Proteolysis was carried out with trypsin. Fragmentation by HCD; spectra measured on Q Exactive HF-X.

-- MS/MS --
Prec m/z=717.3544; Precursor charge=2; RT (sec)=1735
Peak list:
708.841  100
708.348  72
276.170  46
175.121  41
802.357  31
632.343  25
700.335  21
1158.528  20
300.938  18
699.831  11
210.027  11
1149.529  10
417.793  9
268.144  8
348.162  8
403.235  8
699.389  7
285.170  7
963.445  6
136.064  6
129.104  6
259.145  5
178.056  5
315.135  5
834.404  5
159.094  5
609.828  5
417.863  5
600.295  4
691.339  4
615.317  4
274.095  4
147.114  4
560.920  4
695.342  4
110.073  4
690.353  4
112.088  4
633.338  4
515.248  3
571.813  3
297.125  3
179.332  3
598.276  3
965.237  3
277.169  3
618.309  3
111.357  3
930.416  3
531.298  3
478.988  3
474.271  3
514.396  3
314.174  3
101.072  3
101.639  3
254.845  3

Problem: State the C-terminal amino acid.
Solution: Arginine, symbol R.

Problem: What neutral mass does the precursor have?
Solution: The m/z less the proton mass (1.00728), all multiplied by 2, is 1432.694 Da.

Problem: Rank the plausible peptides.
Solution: QRWESDQVETR - confident, 99%

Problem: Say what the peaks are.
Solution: a1 (101.072), immonium R-NH3 (112.088), immonium W (159.094), y1 (175.121), y2-NH3 (259.145), b2-NH3 (268.144), y2 (276.170), b2 (285.170), b8++ (515.248), b4 (600.295), y5-NH3 (615.317), y5 (632.343), precursor-H2O++ (708.348), precursor-NH3++ (708.841), b6 (802.357), y7 (834.404), b7 (930.416), y8 (963.445), y9 (1149.529), b9 (1158.528)

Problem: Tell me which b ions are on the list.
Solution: b2, b4, b6, b7, b8 and b9.